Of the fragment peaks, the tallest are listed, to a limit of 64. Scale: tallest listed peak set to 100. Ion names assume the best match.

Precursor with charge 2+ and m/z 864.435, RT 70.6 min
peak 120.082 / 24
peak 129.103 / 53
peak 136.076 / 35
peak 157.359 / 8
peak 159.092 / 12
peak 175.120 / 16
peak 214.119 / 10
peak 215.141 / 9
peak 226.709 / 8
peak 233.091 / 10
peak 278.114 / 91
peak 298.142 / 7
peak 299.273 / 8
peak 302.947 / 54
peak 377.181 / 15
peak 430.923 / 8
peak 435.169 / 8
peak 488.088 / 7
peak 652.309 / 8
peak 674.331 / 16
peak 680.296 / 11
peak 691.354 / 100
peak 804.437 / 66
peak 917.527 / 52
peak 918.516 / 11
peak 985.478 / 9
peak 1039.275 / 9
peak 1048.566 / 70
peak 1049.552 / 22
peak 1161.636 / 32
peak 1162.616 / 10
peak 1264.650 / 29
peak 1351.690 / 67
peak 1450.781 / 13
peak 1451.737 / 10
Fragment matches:
m/z 136.076: imm Y
m/z 175.120: y1
m/z 214.119: int NV
m/z 278.114: b2
m/z 377.181: b3
m/z 652.309: a6
m/z 674.331: y5-NH3
m/z 680.296: b6
m/z 691.354: y5
m/z 804.437: y6
m/z 917.527: y7
m/z 1048.566: y8
m/z 1161.636: y9
m/z 1264.650: y10
m/z 1351.690: y11
m/z 1450.781: y12
Candidates, best first: {"YNVSCIMILPQYQR": 0.99}
Explained intensity: 69%
Bonds covered: 9 of 13
Protein: Histone acetyltransferase KAT6A (KAT6A, Q92794)
Residues: 642-655

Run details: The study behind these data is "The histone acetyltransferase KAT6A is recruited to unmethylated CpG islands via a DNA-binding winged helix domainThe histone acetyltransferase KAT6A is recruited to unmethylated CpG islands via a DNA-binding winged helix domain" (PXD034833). The origin of the sample is Homo sapiens. Conditions of this sample: strain: HEK293; material: cells; extract: FLAG immunoprecipitation. Proteolytic enzyme: trypsin. Instrument: Q Exactive HF; fragmentation: HCD.